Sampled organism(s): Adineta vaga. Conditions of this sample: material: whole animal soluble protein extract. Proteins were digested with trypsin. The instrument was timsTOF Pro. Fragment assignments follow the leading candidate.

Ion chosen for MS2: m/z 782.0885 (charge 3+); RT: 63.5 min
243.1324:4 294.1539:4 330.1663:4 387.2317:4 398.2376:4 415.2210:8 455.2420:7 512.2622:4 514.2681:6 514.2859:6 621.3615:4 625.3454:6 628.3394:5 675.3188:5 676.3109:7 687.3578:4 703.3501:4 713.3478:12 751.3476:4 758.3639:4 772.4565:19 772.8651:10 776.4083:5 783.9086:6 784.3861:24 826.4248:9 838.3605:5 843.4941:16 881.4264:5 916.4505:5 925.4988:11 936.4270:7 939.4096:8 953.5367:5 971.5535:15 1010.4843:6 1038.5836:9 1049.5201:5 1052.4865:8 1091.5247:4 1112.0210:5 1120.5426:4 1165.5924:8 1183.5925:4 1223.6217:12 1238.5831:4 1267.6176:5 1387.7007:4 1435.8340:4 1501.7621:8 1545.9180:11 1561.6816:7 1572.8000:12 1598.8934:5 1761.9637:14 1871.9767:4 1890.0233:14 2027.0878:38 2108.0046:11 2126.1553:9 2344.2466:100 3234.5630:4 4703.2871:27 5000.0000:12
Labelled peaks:
772.4565,y6
843.4941,y7 +A
971.5535,y8 +Q
1435.8340,y12
1598.8934,y13 +Y
1761.9637,y14 +Y
1890.0233,y15 +Q
2027.0878,y16 +H
2126.1553,y17 +V
455.2420,b4
1010.4843,b8
687.3578,b11²⁺ +LLH
1501.7621,b12 +Q
1572.8000,b13 +A
826.4248,b14-H2O²⁺
776.4083,prec-NH3³⁺
2344.2466,prec
512.2622,internal-FVHQ
Top hit: AFVHQYYTLLHQAPHLLHR [very high]
PTMs: none
Elemental formula: C111H162N32O25
Error: +2.0 ppm
Intensity explained: 47%
Bond coverage: 10 of 18
Measured neutral mass: 2343.244 Da
Order taken from the database: A1-F2, L9-H11, P14-R19